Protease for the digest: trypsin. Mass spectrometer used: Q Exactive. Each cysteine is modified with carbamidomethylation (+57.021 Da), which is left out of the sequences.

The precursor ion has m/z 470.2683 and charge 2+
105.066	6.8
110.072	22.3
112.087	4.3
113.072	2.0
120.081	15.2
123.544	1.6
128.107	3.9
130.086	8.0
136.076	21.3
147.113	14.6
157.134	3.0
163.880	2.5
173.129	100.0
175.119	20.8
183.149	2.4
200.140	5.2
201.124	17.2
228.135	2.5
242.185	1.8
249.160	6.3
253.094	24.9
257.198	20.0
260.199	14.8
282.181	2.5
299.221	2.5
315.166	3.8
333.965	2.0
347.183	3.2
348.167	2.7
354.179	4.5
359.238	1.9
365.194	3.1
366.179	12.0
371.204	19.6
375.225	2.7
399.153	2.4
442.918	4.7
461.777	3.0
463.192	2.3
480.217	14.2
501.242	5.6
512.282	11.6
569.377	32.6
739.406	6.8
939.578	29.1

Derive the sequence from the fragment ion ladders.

The precursor, m/z 470.2683 with charge state 2+, has neutral mass 938.522 Da.

y fragments, read from the C-terminus, starting with one water and one proton (19.018):
y1 147.113: +128.095 = K
y2 260.199: +113.086 = L/I
y3 375.225: +115.026 = D
y4 512.282: +137.057 = H
y6 739.406: +227.124 = a gap that could be A + R, or L/I + N, or Q + V
The gap from the last y ion to the whole peptide (MH+) is 200.12, which corresponds to a gap that could be L/I + S, or T + V

From the N-terminus, the b series, with one proton (1.007) as its origin:
b2 201.124: +200.117 = a gap that could be L/I + S, or T + V
b3 315.166: +114.042 = N

b 315.166 plus y 512.282 differs from the neutral mass plus two protons by 113.09 = L/I

Result: [gap 200.117]NLHDLK, incomplete where a mass is shown. Any L could be I.

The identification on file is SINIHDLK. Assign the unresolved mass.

200.117 Da is SI, whose residues add up to 200.116.
The peptide's calculated mass is 938.519 Da.

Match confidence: 99%
Annotation: 110.072 imm(H); 130.086 y1-NH3; 147.113 y1; 173.129 a2; 200.140 IN-CO internal; 201.124 b2; 228.135 IN internal; 242.185 y2-H2O; 253.094 HD internal; 260.199 y2; 315.166 b3; 365.194 NIH internal; 366.179 IHD internal; 375.225 y3; 480.217 NIHD internal; 512.282 y4; 739.406 y6